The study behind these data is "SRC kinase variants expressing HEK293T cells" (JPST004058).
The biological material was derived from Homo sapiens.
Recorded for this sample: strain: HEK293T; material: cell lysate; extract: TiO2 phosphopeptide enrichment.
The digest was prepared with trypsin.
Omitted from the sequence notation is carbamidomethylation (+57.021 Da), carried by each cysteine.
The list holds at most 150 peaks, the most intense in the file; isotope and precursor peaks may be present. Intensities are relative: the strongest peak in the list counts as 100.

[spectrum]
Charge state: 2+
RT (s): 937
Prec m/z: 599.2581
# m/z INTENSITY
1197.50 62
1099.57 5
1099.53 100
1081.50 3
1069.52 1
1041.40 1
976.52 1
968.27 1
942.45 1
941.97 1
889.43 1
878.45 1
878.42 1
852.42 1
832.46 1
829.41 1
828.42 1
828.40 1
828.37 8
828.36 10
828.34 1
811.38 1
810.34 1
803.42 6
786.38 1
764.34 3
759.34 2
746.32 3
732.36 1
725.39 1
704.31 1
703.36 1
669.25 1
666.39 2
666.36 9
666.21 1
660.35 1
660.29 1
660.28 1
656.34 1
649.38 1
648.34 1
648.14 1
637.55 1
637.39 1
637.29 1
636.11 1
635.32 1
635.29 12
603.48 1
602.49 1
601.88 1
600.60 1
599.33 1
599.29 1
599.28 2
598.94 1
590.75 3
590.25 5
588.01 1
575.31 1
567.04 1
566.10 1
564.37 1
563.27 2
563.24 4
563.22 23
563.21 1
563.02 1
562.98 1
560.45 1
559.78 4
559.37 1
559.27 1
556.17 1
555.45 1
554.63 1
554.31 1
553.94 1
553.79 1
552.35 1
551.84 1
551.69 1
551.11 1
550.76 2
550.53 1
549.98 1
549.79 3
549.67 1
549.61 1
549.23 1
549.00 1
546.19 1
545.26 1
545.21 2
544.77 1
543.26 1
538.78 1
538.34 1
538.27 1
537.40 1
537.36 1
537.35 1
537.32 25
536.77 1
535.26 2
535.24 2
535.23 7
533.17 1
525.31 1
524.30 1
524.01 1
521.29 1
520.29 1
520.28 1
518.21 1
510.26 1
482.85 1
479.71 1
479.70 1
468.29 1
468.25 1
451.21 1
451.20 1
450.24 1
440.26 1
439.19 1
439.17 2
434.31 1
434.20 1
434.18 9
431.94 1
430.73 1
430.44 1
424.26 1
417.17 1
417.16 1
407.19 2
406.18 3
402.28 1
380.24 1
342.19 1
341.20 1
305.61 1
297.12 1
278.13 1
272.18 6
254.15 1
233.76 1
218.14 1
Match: [Gln->pyro-Glu]-QQGHEPVS[Phospho]PR, 99%
PTMs: cyclisation to pyroglutamate on the N-terminus and phosphorylation on S8
Molecular formula: C47H73N16O19P
Monoisotopic mass: 1196.4976 Da
Mass error: +3.4 ppm
Bond coverage: 7 of 9
Protein: WW domain-containing adapter protein with coiled-coil (WAC, Q9BTA9)
Residues: 504-513
Species: Homo sapiens
Order taken from the database: Q1-Q2, P9-R10
Peak identities:
y2: 272.18
b3: 297.12
y3-H3PO4: 341.20
a4: 406.18
a4 iso1: 407.19
b4-NH3: 417.16
y8-H3PO4^2: 430.73
b4: 434.18
y3: 439.17
y4-H3PO4: 440.26
y7^2: 451.20
y8^2: 479.71
y9-NH3^2: 535.23
y5-H3PO4: 537.32
b5-H2O: 545.21
b5-NH3: 546.19
b5: 563.22
precursor-H2O^2: 590.25
precursor-H2O^2 iso1: 590.75
y5: 635.29
b6: 660.28
y6-H3PO4: 666.36
y6-H2O: 746.32
b7: 759.34
y6: 764.34
y7-H3PO4: 803.42
b8-H3PO4: 828.36
precursor: 1197.50